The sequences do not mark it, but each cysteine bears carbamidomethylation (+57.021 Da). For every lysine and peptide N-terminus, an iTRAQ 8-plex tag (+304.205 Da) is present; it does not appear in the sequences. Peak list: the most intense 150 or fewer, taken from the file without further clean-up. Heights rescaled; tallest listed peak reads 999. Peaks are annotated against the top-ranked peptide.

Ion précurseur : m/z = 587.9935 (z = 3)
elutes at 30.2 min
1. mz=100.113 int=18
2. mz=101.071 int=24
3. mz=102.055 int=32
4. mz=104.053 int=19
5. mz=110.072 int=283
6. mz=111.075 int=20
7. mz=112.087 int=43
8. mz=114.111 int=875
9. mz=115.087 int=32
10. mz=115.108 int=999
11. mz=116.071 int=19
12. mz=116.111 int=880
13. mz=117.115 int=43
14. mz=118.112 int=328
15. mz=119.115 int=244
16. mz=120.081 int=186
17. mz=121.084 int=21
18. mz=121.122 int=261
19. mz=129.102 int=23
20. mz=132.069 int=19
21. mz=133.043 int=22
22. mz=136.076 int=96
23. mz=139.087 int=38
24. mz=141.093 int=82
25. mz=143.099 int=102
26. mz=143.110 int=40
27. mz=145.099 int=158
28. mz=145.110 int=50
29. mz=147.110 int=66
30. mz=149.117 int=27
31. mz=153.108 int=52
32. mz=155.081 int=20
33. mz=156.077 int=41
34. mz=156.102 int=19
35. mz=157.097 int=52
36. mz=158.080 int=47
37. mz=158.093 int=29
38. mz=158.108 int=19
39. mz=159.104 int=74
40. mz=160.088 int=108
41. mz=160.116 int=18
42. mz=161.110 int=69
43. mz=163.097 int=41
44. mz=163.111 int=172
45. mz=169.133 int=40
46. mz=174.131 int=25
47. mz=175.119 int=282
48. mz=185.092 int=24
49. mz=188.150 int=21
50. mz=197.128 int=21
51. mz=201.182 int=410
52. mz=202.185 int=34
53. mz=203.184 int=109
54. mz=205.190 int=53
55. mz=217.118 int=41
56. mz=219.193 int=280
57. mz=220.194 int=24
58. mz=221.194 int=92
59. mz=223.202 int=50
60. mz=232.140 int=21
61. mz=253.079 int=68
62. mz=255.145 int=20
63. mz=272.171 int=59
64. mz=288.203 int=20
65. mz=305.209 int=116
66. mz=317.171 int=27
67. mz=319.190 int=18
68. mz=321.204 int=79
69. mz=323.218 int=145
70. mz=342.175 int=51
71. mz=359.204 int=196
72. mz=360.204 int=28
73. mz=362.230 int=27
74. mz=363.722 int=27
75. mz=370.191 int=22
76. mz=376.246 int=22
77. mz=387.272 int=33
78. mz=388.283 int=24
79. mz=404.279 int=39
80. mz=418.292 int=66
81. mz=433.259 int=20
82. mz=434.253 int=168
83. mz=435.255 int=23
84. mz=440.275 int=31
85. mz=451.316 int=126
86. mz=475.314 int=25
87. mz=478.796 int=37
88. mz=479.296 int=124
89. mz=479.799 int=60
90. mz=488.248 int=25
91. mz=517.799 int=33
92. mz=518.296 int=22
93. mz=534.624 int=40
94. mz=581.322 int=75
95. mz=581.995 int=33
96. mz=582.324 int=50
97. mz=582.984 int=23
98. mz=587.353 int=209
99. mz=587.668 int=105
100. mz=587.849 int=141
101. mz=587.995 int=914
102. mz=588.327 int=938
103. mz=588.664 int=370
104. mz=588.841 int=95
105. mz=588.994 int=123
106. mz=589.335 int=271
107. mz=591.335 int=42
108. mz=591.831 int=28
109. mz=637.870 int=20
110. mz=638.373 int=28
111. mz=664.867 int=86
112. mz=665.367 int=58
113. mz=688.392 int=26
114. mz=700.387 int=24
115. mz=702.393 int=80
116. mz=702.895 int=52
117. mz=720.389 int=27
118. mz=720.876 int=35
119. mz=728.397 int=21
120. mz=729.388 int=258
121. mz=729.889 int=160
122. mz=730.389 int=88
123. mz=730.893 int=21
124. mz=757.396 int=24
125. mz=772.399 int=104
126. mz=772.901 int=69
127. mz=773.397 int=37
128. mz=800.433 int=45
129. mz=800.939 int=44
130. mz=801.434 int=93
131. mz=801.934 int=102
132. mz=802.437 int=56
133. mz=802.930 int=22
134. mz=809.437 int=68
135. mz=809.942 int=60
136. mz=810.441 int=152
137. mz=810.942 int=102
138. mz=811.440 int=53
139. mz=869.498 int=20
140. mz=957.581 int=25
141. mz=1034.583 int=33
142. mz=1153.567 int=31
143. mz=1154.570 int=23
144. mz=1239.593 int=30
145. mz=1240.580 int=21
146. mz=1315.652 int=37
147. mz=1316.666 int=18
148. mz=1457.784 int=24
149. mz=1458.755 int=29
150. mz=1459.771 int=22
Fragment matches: 175.119 [y1 +R] | 359.204 [y3 +PS] | 488.248 [y4 +E] | 1034.583 [y7 +GGK] | 517.799 [y7++] | 591.335 [y8++ +F] | 664.867 [y9++ +F] | 434.253 [b1 +E] | 581.322 [b2 +F] | 728.397 [b3 +F] | 637.870 [b6++ +GGK] | 702.393 [b7++ +E] | 158.093 [y1-NH3] | 342.175 [y3-NH3] | 700.387 [a3] | 581.995 [precursor-H2O+++] | 587.995 [precursor+++] | 102.055 [imm. E] | 112.087 [imm. R-NH3] | 114.111 [tag reporter] | 115.108 [tag reporter] | 116.111 [tag reporter] | 117.115 [tag reporter] | 118.112 [tag reporter] | 119.115 [tag reporter] | 121.122 [tag reporter] | 360.204 [y3 isotope] | 435.255 [b1 isotope] | 518.296 [y7++ isotope] | 582.324 [precursor-H2O+++ isotope] | 588.327 [precursor+++ isotope] | 588.664 [precursor+++ 2nd isotope] | 588.994 [precursor+++ 3rd isotope] | 591.831 [y8++ isotope] | 638.373 [b6++ isotope] | 665.367 [y9++ isotope] | 702.895 [b7++ isotope]
Best hit: EFFGGKEPSR [confident]
Modifications: only the fixed ones; Chemical formula: C66[13C]14H124N20[15N]2O22; Precursor mass error: -4.8 ppm; Bonds covered: 6 of 9; Observed mass: 1760.959 Da; Order not shown by the fragments: G4-K6, P8-S9

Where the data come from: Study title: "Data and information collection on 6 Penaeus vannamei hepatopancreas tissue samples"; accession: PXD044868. This sample is of Penaeus vannamei origin. Recorded for this sample: material: hepatopancreas; treatment: white spot syndrome virus infection; time: 12 h post infection. Protease for the digest: trypsin. The instrument used was Q Exactive HF.